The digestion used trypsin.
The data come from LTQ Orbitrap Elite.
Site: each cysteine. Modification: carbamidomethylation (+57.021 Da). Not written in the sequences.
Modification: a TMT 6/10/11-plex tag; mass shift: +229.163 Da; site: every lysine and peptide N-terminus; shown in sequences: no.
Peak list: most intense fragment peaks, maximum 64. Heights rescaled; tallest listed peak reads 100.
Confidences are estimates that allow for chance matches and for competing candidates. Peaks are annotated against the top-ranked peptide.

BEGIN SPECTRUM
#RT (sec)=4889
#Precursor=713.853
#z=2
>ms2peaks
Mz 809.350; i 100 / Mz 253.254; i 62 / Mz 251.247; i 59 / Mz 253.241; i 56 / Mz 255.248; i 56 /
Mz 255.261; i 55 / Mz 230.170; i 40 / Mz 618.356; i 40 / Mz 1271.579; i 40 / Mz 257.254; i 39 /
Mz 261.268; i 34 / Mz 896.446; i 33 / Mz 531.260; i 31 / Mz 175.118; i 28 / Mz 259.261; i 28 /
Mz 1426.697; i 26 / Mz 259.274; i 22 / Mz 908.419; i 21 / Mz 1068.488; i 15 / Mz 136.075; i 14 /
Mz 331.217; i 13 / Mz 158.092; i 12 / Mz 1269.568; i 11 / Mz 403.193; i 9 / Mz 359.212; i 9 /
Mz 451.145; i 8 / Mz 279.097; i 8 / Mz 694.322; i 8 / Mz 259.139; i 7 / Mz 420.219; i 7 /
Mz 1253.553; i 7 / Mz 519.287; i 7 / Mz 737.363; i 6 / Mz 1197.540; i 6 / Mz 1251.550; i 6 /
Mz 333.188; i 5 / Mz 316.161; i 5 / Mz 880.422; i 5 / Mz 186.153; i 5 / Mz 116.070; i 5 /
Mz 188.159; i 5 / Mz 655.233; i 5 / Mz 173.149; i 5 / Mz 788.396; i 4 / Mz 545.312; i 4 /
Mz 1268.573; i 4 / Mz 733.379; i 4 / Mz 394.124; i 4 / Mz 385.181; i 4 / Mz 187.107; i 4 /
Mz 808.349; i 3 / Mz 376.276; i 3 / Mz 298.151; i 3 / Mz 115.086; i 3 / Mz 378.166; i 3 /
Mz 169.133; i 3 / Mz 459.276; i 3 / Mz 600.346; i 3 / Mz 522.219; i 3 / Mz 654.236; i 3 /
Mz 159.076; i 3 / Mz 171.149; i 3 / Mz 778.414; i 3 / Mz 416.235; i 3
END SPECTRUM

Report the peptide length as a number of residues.
Its length is 11 residues.

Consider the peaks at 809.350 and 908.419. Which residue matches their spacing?
The interval measures 99.069 and matches valine (V), residue mass 99.068.

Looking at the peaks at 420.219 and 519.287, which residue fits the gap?
With a residue mass of 99.068, valine (V) matches the gap of 99.068.

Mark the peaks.
  175.118 y1
  333.188 y3
  420.219 y4
  519.287 y5
  618.356 y6
  733.379 y7
  896.446 y8
  1068.488 y10
  359.212 b1
  416.235 b2
  531.260 b3
  694.322 b4
  809.350 b5
  908.419 b6
  158.092 y1-NH3
  259.139 y2-NH3
  316.161 y3-NH3
  403.193 y4-NH3
  600.346 y6-H2O
  331.217 a1
  880.422 a6
  1426.697 precursor
  378.166 internal YDV
  394.124 internal DYD
  451.145 internal GDYD
  136.075 imm(Y)
  230.170 whole tag

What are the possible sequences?
EGDYDVVSGTR
Reliability: 99%